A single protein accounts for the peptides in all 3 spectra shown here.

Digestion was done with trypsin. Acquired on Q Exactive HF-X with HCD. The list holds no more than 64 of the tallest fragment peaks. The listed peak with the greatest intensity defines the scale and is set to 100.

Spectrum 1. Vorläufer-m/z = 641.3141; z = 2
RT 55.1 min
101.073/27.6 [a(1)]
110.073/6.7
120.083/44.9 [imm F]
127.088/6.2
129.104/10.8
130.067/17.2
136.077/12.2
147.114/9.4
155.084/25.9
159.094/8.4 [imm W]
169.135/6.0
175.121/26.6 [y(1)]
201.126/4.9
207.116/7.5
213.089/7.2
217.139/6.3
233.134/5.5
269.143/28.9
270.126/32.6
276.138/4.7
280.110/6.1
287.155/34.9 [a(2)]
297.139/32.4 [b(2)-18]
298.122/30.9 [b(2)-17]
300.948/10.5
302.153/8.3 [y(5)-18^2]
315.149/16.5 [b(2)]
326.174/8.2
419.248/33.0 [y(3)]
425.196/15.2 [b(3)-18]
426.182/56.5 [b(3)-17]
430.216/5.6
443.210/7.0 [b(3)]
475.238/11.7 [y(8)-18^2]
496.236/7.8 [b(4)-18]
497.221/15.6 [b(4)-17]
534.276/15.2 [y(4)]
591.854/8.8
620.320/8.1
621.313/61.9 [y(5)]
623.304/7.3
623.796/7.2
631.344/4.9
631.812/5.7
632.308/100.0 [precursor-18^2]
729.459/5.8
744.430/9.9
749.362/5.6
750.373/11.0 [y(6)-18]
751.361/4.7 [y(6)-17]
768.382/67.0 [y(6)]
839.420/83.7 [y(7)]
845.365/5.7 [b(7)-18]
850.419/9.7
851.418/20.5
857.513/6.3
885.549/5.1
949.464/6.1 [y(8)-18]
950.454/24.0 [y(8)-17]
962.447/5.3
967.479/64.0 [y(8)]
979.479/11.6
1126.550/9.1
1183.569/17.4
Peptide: QWQAFSDMLR
ID confidence: 99%

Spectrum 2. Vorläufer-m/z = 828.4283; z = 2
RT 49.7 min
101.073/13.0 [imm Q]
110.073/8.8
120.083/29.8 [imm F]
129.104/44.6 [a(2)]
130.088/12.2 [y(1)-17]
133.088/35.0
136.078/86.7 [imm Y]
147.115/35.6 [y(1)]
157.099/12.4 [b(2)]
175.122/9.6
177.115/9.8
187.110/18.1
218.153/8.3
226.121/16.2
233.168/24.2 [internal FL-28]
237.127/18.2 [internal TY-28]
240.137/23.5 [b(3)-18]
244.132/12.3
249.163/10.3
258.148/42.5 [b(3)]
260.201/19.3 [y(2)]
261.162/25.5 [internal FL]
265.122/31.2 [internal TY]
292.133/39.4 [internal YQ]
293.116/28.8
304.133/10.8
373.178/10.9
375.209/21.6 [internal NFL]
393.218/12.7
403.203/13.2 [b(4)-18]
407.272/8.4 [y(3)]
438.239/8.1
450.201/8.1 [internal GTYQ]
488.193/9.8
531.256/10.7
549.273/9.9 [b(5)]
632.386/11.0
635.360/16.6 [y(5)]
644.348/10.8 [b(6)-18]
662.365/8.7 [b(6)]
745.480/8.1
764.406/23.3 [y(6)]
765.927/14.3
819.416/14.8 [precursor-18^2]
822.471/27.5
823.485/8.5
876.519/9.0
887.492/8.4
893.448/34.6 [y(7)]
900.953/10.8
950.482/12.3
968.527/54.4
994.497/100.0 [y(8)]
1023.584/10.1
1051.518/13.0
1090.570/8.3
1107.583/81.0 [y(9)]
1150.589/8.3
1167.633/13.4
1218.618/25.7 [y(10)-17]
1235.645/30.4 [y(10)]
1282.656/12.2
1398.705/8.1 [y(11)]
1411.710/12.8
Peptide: VGTYQLTEENNFLK
ID confidence: 99%

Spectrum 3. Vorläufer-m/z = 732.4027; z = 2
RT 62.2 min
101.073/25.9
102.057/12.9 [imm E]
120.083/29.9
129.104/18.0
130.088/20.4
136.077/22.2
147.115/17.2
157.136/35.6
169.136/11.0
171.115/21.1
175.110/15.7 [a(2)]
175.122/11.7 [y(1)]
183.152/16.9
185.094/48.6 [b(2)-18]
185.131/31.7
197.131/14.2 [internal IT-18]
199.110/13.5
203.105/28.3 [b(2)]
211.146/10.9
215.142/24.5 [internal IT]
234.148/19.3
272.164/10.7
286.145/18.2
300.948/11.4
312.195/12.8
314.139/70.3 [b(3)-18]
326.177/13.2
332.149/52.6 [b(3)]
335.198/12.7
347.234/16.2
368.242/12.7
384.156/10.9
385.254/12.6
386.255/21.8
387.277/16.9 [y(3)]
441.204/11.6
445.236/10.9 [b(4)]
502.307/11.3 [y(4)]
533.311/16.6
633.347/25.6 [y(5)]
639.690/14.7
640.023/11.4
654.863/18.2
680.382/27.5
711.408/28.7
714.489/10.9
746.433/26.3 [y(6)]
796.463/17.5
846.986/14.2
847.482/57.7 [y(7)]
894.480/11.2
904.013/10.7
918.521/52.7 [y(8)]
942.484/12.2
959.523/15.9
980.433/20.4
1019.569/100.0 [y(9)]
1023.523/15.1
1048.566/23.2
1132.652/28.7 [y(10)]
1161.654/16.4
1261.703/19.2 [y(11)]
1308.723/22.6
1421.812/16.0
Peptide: TTEITATLMDLVR
ID confidence: 99%

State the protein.
DUF2207 domain-containing protein (RAK27_04975, A0AAW9JRS7, Carnobacterium maltaromaticum).

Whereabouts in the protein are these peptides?
VGTYQLTEENNFLK (100-113), TTEITATLMDLVR (317-329), QWQAFSDMLR (495-504).

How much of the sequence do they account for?
covered=37; length=618 residues; coverage=6%